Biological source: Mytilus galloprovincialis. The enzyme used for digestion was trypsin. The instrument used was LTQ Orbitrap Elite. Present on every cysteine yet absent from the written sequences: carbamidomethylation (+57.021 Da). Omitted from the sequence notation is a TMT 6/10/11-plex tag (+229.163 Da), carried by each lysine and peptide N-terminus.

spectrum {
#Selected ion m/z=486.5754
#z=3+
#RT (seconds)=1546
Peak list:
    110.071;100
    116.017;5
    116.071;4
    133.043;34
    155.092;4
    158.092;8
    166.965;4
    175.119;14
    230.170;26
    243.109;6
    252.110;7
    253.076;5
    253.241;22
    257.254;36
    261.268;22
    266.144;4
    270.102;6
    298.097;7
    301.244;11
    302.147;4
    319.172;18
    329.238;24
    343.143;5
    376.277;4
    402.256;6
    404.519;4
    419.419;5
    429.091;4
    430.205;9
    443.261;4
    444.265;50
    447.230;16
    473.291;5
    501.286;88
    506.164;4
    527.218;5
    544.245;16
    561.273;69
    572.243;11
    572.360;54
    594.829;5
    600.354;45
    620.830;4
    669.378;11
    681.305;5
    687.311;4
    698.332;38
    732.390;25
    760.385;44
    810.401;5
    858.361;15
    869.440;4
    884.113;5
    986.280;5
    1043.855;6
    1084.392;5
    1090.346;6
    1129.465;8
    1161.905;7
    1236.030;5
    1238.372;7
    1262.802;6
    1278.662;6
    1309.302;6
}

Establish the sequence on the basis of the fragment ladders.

The precursor, m/z 486.5754 with charge state 3+, has neutral mass 1456.704 Da.

For the y series, read from the C-terminus and start from water plus a proton (19.018):
y1 175.119: +156.101 = R
y3 319.172: +144.053 = maybe G + S; order not shown
y4 447.230: +128.058 = Q
y5 561.273: +114.043 = N
y6 698.332: +137.059 = H
y7 858.361: +160.029 = C(+57.02)
Step from the final y ion to the whole peptide (MH+): 599.35 = residues left unassigned

b series, N-terminal residue first, counted from a proton (1.007):
b1 329.238: +328.231 = V with the terminal +229.16
b2 444.265: +115.027 = perhaps D
b3 501.286: +57.021 = G
b4 600.354: +99.068 = V
b5 760.385: +160.031 = C(+57.02)

These singly charged ions give only part of the sequence: V<115.027>GVCHNQ<144.053>R.

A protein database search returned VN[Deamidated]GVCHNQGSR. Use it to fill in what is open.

Gap 115.027 -> N[Deamidated] (115.027)
Gap 144.053 -> GS (144.053)
Its calculated mass is 1456.704 Da, and the precursor gives 1456.704.

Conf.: 99%
Marked peaks: 110.07 -> immonium H, 501.29 -> b3, 561.27 -> y5, 572.36 -> a4, 444.27 -> b2, 600.35 -> b4, 760.39 -> b5, 698.33 -> y6, 133.04 -> immonium C(cam), 230.17 -> whole tag, 732.39 -> a5, 329.24 -> b1, 319.17 -> y3, 544.25 -> y5-17, 447.23 -> y4, 858.36 -> y7, 175.12 -> y1, 301.24 -> a1, 430.21 -> y4-17, 158.09 -> y1-17, 298.10 -> CH internal, 252.11 -> HN internal, 270.10 -> CH-28 internal, 243.11 -> NQ internal, 473.29 -> a3, 681.31 -> y6-17, 302.15 -> y3-17